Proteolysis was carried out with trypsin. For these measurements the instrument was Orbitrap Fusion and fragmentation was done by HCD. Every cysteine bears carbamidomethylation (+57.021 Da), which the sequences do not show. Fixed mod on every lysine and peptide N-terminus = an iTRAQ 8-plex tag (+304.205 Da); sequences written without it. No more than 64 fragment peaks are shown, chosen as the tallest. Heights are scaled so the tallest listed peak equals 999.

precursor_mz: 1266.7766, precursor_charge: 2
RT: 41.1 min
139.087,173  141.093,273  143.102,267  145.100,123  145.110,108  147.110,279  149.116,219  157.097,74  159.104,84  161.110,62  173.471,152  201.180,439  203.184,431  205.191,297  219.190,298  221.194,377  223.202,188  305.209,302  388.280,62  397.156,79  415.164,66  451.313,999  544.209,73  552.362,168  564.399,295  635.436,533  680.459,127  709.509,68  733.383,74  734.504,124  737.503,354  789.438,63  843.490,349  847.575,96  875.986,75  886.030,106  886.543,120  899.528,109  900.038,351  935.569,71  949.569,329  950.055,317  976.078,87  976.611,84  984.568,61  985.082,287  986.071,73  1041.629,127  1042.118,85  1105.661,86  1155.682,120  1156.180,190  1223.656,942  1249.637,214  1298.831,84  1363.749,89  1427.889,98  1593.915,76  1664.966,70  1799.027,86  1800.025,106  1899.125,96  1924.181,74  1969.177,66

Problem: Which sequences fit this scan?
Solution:
1. KKEEEELVALK - 99%

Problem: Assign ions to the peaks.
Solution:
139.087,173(unknown)  141.093,273(unknown)  143.102,267(unknown)  145.100,123(unknown)  145.110,108(unknown)  147.110,279(unknown)  149.116,219(unknown)  157.097,74(unknown)  159.104,84(unknown)  161.110,62(unknown)  173.471,152(unknown)  201.180,439(unknown)  203.184,431(unknown)  205.191,297(unknown)  219.190,298(unknown)  221.194,377(unknown)  223.202,188(unknown)  305.209,302(whole tag)  388.280,62(unknown)  397.156,79(unknown)  415.164,66(unknown)  451.313,999(y1)  544.209,73(unknown)  552.362,168(unknown)  564.399,295(y2)  635.436,533(y3)  680.459,127(unknown)  709.509,68(a1)  733.383,74(unknown)  734.504,124(y4)  737.503,354(b1)  789.438,63(unknown)  843.490,349(b6^2+)  847.575,96(y5)  875.986,75(unknown)  886.030,106(unknown)  886.543,120(unknown)  899.528,109(unknown)  900.038,351(b7^2+)  935.569,71(unknown)  949.569,329(b8^2+)  950.055,317(unknown)  976.078,87(b9-H2O^2+)  976.611,84(y6)  984.568,61(unknown)  985.082,287(b9^2+)  986.071,73(unknown)  1041.629,127(b10^2+)  1042.118,85(unknown)  1105.661,86(y7)  1155.682,120(unknown)  1156.180,190(unknown)  1223.656,942(unknown)  1249.637,214(unknown)  1298.831,84(b3)  1363.749,89(y9)  1427.889,98(b4)  1593.915,76(unknown)  1664.966,70(unknown)  1799.027,86(b7)  1800.025,106(b7 M+1)  1899.125,96(unknown)  1924.181,74(unknown)  1969.177,66(b9)